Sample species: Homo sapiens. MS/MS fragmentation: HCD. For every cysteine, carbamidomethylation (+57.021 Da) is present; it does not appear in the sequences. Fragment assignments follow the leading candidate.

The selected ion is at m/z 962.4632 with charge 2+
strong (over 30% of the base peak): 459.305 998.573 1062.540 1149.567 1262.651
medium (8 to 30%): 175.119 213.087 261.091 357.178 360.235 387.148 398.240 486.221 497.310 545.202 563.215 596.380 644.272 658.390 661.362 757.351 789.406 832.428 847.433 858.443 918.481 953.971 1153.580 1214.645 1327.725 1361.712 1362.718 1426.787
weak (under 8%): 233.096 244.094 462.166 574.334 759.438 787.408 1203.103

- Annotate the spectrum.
  - y_1 +R, 175.119
- y_3 +GK, 360.235
- y_4 +V, 459.305
- y_5 +D, 574.334
- y_6 +S, 661.362
- y_7 +W, 847.433
- y_9 +TN, 1062.540
- y_10 +S, 1149.567
- y_11 +L, 1262.651
- y_12 +V, 1361.712
- y_16^2+, 832.428
- b_2 +ME, 261.091
- b_5 +SGG, 462.166
- b_6 +T, 563.215
- b_6-18, 545.202
- b_7-18, 644.272
- b_8-18, 757.351
- a_2, 233.096
- y_12 M+1, 1362.718

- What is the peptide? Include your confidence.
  {"MESGGTVLSTNWSDVGKR": "very strong"}